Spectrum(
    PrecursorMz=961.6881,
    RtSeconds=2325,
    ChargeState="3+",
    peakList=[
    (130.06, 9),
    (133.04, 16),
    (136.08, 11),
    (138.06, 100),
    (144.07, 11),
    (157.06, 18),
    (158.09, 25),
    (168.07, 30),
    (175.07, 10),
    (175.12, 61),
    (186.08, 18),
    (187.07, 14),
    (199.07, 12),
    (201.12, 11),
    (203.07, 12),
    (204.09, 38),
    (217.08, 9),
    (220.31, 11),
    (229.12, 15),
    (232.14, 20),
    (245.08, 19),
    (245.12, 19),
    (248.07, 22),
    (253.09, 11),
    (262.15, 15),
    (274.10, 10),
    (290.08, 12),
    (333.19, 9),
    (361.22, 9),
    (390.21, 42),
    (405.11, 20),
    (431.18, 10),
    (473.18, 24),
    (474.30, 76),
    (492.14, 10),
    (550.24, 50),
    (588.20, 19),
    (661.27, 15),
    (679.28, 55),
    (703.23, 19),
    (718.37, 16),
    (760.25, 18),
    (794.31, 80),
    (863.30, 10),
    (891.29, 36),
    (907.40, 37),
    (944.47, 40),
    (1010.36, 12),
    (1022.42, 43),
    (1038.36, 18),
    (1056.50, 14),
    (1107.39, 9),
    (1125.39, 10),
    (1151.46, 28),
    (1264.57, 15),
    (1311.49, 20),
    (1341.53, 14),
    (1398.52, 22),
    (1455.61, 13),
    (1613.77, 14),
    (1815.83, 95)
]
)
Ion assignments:
- 794.31: y7
- 175.12: y1
- 679.28: y6
- 550.24: y5
- 1022.42: y9
- 390.21: y4
- 907.40: y8
- 891.29: b8
- 1151.46: y10
- 158.09: y1-NH3
- 473.18: b4
- 248.07: int SC[Carbamidomethyl]
- 1398.52: y12
- 1311.49: y11
- 232.14: y2
- 405.11: int C[Carbamidomethyl]ED
- 703.23: b6
- 245.08: int ED
- 588.20: b5
- 760.25: b7
- 1038.36: b9
- 157.06: int SS-H2O
- 133.04: immonium C(cam)
- 229.12: int DI
- 661.27: y6-H2O
- 187.07: int GE
- 290.08: int C[Carbamidomethyl]E
- 1010.36: a9
- 199.07: int ES-H2O
- 201.12: int DI-CO
- 136.08: immonium Y
- 253.09: int HD
- 175.07: int SS
- 274.10: int SGE
- 863.30: a8
- 1125.39: b10
- 492.14: int SC[Carbamidomethyl]ED
- 1107.39: b10-H2O
- 217.08: int ES
- 333.19: y3
Sequence: DGYHDN[Deamidated]GMFSSSGESC[Carbamidomethyl]EDIDEC[Carbamidomethyl]GTGR, 0.99
Elemental formula: C112H163N33O51S3 | Theoretical neutral mass: 2882.0338 Da | Mass error: +3.0 ppm | Intensity explained: 61% | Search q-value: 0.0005 | From protein: Protein kinase C-binding protein NELL2 (NELL2, A0A3Q2I2D6)

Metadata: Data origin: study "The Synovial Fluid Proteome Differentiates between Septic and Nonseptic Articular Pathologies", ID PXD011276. Species: Equus caballus. Protease for the digest: trypsin. Instrument | Q Exactive.